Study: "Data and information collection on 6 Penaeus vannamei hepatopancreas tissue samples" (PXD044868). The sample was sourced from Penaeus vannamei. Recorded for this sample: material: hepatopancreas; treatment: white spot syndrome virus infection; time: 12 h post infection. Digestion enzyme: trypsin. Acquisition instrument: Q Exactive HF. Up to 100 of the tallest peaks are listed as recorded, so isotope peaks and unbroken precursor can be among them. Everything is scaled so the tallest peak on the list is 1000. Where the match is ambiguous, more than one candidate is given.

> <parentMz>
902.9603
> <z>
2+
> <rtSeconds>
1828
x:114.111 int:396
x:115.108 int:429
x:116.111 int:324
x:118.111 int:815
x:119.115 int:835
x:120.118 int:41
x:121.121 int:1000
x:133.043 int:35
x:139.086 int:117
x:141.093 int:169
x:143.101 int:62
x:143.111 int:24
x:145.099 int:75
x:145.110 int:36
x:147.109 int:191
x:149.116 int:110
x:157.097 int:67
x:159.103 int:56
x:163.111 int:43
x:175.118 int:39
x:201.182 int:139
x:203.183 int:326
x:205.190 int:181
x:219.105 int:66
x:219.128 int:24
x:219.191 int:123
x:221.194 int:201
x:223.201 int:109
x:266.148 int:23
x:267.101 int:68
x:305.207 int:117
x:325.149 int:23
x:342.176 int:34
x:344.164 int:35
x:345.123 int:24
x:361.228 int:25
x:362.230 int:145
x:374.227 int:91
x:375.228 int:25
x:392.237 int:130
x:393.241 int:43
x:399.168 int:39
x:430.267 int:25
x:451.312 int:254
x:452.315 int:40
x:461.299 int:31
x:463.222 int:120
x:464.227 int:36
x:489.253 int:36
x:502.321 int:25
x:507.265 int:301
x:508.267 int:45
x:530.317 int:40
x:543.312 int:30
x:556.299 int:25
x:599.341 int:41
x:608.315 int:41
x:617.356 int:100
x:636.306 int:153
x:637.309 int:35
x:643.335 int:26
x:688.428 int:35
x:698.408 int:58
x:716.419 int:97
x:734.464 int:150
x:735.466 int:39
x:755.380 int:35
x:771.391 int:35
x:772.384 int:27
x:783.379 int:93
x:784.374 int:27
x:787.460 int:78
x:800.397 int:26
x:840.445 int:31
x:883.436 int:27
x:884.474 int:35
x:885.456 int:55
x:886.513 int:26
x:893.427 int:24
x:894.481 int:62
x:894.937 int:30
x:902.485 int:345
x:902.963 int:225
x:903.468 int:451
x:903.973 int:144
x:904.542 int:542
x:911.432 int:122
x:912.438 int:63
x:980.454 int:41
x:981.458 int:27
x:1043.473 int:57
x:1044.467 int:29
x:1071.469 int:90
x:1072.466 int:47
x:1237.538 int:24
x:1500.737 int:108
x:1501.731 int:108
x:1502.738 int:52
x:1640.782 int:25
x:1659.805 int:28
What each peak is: 114.111 [reporter ion]; 115.108 [reporter ion]; 116.111 [reporter ion]; 118.111 [reporter ion]; 119.115 [reporter ion]; 120.118 [reporter ion]; 121.121 [reporter ion]; 133.043 [imm. C(cam)]; 305.207 [intact tag]; 392.237 [b1]; 393.241 [b1 isotope]; 451.312 [y1]; 452.315 [y1 isotope]; 489.253 [b2-H2O]; 507.265 [b2]; 508.267 [b2 isotope]; 608.315 [a3]; 636.306 [b3]; 637.309 [b3 isotope]; 734.464 [y4]; 735.466 [y4 isotope]; 755.380 [a4]; 783.379 [b4]; 883.436 [a5]; 893.427 [b5-H2O]; 894.481 [y5]; 902.963 [precursor++]; 903.468 [precursor++ isotope]; 903.973 [precursor++ 2nd isotope]; 911.432 [b5]; 912.438 [b5 isotope]; 1071.469 [b6]; 1072.466 [b6 isotope]; 1237.538 [b8-H2O]
ID: [+304.2054]-SDEFQC[+57.0215]PSVK[+304.2054]
Est. probability: 90%
PTMs: an iTRAQ 8-plex tag on the N-terminus, carbamidomethylation on C6 and an iTRAQ 8-plex tag on K10; Intensity explained: 57%; Bond coverage: 7 of 9; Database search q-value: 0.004; Species: Penaeus vannamei